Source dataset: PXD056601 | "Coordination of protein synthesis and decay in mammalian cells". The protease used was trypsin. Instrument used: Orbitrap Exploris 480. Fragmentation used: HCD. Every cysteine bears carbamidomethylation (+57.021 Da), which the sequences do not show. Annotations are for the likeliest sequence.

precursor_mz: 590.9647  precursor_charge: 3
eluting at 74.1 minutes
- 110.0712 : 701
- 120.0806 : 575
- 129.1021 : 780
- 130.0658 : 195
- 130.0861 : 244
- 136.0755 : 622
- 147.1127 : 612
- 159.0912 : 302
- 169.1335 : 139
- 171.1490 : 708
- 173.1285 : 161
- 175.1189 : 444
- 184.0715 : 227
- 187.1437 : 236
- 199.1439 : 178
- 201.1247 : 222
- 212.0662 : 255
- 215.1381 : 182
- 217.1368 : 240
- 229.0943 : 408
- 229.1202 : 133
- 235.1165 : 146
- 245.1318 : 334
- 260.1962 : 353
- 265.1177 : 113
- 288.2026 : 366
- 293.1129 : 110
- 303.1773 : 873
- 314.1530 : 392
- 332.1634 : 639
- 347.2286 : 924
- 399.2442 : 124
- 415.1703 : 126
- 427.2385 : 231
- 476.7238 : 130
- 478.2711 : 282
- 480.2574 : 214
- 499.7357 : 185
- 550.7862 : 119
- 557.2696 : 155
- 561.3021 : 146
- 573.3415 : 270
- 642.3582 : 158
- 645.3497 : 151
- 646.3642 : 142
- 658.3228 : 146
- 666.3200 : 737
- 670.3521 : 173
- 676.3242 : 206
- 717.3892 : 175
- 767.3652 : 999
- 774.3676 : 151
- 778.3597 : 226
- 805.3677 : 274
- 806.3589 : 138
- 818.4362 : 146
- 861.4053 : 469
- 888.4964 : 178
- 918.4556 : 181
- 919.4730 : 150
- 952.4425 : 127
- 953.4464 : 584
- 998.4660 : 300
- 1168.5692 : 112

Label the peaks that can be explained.
175.1189: y1 +R
303.1773: y2 +Q
774.3676: y6
861.4053: y7 +S
998.4660: y8 +H
499.7357: y8++
1168.5692: y10 +GL
658.3228: y11++ +F
199.1439: b2 +VV
778.3597: y13-NH3++
171.1490: a2
110.0712: immonium H
120.0806: immonium F

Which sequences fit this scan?
VVQEFGLHSENLDQR
Match confidence: 99%

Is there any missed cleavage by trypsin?
None.

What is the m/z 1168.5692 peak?
The peak at m/z 1168.5692 belongs to y10, i.e. the last 10 residues (GLHSENLDQR), charge 1+.